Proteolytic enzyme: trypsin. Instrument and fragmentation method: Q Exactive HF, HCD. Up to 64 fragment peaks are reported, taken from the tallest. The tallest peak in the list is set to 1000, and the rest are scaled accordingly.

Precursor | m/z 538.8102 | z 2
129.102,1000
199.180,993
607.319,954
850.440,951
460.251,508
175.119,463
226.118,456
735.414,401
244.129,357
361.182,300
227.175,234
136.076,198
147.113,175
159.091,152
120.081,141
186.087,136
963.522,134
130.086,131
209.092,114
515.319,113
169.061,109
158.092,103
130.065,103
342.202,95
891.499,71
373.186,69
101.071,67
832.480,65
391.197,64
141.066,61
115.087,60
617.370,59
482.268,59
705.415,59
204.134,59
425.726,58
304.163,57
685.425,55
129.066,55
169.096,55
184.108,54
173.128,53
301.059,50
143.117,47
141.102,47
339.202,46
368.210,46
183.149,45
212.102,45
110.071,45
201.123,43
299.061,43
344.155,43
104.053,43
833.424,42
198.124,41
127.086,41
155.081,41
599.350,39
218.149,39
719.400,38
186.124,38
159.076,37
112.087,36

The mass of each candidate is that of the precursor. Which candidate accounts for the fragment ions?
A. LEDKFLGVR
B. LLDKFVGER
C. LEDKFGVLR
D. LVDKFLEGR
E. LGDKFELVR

B
Totals of matched b and y ions: 3 for A, 14 for B, 3 for C, 4 for D and 3 for E.

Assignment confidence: very strong, 99%
Annotated peaks: 112.09 [immonium R-NH3]; 120.08 [immonium F]; 158.09 [y1-NH3]; 175.12 [y1]; 199.18 [a2]; 227.18 [b2]; 244.13 [DK internal]; 304.16 [y2]; 342.20 [b3]; 344.16 [y3-NH3]; 361.18 [y3]; 368.21 [y6++]; 391.20 [DKF internal]; 425.73 [y7++]; 460.25 [y4]; 482.27 [y8++]; 599.35 [b5-H2O]; 607.32 [y5]; 617.37 [b5]; 735.41 [y6]; 850.44 [y7]; 963.52 [y8]